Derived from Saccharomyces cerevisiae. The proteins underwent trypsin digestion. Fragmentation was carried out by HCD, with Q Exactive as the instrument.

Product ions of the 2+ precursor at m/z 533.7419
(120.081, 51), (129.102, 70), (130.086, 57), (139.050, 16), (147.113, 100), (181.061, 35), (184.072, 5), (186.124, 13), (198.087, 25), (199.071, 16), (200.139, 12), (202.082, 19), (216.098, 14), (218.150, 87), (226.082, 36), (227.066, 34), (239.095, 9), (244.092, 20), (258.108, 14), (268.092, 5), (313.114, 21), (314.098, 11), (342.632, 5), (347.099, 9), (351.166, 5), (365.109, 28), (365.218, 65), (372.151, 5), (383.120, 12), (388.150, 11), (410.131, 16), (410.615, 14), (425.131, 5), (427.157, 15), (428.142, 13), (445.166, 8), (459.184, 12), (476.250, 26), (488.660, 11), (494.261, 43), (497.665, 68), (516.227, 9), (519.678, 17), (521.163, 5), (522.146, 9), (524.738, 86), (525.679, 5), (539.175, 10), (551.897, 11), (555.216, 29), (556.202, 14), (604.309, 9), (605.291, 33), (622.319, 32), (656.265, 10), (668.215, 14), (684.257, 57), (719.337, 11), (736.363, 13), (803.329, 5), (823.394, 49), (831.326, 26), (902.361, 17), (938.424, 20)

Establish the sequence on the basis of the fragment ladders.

Precursor m/z 533.7419, charge 2+, neutral mass 1065.469 Da.

y ladder, read from the C-terminal end, beginning with water plus a proton (19.018):
y1 147.113: +128.095 = K
y2 218.150: +71.037 = A
y3 365.218: +147.068 = F
y4 494.261: +129.043 = E
y5 622.319: +128.058 = Q
y6 736.363: +114.044 = N
y7 823.394: +87.031 = S
y8 938.424: +115.030 = D
From the end of the y ladder to the whole peptide (MH+): 128.05 = Q

b-ion ladder, read starting at the N-terminus, from a single proton (1.007):
b2 244.092: +243.085 = a gap that fits D + Q, or E + N, or G + W (order open)
b4 445.166: +201.074 = a gap that fits N + S (order open)

Match: QDSNQEFAK, calculated mass 1065.473 Da.

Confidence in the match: very high, 99%
Labelled peaks:
* 120.081 = imm F
* 129.102 = y1-H2O
* 130.086 = y1-NH3
* 147.113 = y1
* 184.072 = internal SN-H2O
* 200.139 = y2-H2O
* 202.082 = internal SN
* 216.098 = a2
* 218.150 = y2
* 226.082 = b2-H2O
* 227.066 = b2-NH3
* 244.092 = b2
* 258.108 = internal QE
* 313.114 = b3-H2O
* 314.098 = b3-NH3
* 365.218 = y3
* 372.151 = internal NQE
* 427.157 = b4-H2O
* 428.142 = b4-NH3
* 445.166 = b4
* 459.184 = internal SNQE
* 476.250 = y4-H2O
* 494.261 = y4
* 524.738 = parent-H2O++
* 555.216 = b5-H2O
* 556.202 = b5-NH3
* 604.309 = y5-H2O
* 605.291 = y5-NH3
* 622.319 = y5
* 684.257 = b6-H2O
* 719.337 = y6-NH3
* 736.363 = y6
* 823.394 = y7
* 831.326 = b7-H2O
* 902.361 = b8-H2O
* 938.424 = y8